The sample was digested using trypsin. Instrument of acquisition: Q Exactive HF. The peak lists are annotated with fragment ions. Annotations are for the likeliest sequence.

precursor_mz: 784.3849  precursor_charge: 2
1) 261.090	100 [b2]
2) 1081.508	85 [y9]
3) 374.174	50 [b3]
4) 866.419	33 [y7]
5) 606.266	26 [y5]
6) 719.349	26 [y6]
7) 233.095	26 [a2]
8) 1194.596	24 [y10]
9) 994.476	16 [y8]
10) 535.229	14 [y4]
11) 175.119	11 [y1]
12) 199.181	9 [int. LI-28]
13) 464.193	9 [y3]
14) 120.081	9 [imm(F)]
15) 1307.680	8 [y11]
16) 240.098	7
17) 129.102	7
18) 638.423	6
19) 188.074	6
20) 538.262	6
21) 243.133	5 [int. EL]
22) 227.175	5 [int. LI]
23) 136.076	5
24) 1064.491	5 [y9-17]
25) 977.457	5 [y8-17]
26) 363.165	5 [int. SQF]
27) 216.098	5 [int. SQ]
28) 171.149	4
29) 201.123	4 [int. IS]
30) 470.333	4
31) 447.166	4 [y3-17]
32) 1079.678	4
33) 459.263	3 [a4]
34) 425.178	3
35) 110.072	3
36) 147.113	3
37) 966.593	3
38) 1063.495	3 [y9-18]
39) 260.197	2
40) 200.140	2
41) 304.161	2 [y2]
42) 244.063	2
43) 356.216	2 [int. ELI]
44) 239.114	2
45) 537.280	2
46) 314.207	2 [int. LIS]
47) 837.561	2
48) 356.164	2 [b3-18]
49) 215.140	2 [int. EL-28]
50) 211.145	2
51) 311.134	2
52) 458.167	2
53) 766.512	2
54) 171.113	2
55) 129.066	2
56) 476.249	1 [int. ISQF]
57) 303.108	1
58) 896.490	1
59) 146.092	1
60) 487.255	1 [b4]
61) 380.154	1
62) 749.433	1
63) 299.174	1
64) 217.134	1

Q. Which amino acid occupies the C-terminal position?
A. Arginine (R)

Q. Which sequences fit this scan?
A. MELISQFLAAC[Carbamidomethyl]ER, 0.99

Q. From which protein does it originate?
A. Transgelin (DPMN_050046, A0A9D4CG07), residues 89 to 101.

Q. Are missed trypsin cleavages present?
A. No site was missed.

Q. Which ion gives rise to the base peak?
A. m/z 261.090 is identified as b2, representing the first 2 residues (ME), charge 1+.

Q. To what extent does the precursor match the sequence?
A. The error is +1.2 ppm relative to the theoretical m/z of 784.3840.